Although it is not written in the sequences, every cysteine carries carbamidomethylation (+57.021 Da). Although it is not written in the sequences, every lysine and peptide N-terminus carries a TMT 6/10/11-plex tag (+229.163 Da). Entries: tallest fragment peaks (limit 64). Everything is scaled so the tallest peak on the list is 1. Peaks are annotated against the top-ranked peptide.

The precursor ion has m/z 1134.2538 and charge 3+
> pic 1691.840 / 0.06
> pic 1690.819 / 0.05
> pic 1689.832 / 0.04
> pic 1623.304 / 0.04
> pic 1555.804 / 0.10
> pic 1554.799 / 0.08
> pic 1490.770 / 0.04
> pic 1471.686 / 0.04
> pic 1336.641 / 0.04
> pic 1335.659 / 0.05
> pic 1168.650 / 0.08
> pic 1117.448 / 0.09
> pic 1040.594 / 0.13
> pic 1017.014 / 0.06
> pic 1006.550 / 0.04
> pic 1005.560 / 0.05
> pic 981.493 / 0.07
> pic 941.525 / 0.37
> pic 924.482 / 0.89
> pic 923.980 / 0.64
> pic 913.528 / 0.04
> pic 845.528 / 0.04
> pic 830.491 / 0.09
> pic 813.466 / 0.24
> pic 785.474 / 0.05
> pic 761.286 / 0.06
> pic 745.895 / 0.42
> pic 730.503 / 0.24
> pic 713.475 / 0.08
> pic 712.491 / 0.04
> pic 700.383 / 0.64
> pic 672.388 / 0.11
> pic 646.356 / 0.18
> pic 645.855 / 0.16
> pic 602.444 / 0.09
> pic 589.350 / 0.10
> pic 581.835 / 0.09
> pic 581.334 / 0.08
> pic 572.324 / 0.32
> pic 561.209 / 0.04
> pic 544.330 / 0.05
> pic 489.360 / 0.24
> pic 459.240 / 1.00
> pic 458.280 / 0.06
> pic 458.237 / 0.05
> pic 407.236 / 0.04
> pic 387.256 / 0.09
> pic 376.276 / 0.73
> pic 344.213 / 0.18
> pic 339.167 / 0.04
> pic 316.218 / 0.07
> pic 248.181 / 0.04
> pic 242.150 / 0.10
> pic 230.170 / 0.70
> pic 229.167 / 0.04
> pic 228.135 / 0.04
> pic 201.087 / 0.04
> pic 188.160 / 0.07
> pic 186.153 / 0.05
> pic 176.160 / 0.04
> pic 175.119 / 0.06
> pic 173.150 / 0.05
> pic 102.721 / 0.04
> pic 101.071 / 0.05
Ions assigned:
376.276 y_1 +K
489.360 y_2 +I
602.444 y_3 +L
730.503 y_4 +Q
845.528 y_5 +D
1005.560 y_6 +C
581.334 y_7++ +R
645.855 y_8++ +E
1490.770 y_10 +AE
745.895 y_10++
923.980 y_14++
981.493 y_15++ +D
1017.014 y_16++ +A
344.213 b_1 +N
459.240 b_2 +D
572.324 b_3 +L
700.383 b_4 +Q
813.466 b_5 +L
941.525 b_6 +Q
1040.594 b_7 +V
1168.650 b_8 +Q
1554.799 b_12
712.491 y_4-H2O
713.475 y_4-NH3
316.218 a_1
544.330 a_3
672.388 a_4
785.474 a_5
913.528 a_6
201.087 AE internal
228.135 QV internal
242.150 LQ internal
561.209 ERCD internal
101.071 imm Q
230.170 cleaved tag
581.835 y_7++ iso1
646.356 y_8++ iso1
924.482 y_14++ iso1
1555.804 b_12 iso1
Peptide: NDLQLQVQAEADGLADAEERCDQLIK
Probability: 0.99
Molecular formula: C137[13C]8H240N38[15N]2O51S
Mass error: +1.5 ppm
Bonds covered: 20 of 25
Organism: Mus musculus
Observed mass: 3399.740 Da
Residues whose order the peaks leave open: A9-E10, G13-D16, A17-E18

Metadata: Origin (species): Mus musculus. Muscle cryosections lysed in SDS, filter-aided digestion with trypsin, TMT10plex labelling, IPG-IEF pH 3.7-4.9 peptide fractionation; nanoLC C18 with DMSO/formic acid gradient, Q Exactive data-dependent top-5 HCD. Sample conditions: strain: C57BL/6 background; material: tibialis anterior muscle; health: mixed: healthy and Duchenne muscular dystrophy models; multiplexed genotypes: wild type, mdx, mdx52 (3 mice each); fraction: IEF fraction 07. Peptides were generated by digestion with trypsin. Acquired on Q Exactive with HCD.